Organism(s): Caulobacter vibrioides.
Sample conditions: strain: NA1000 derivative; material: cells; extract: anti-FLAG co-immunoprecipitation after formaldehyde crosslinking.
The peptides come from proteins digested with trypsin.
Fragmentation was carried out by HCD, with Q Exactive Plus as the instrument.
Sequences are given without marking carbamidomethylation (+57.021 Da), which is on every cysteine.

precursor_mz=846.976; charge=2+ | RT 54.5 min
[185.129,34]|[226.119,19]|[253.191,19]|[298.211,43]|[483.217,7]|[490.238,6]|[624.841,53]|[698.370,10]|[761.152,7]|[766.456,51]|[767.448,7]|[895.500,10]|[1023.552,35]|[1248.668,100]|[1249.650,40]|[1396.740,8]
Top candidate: IAIFPQGAEPGIINPR
Probability correct: 90%
Formula: C78H125N21O21
Monoisotopic mass: 1691.9359 Da
Share of listed intensity explained: 81%
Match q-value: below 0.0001
Observed mass: 1691.937 Da
Order not fixed by the main ion series: I1-A2, P5-Q6, G7-A8, P10-R16
Ions assigned: 185.13: b2, 226.12: PQ internal, 298.21: b3, 483.22: PQGAE internal, 624.84: y12^2+, 698.37: y13^2+, 766.46: y7, 895.50: y8, 1023.55: y10, 1248.67: y12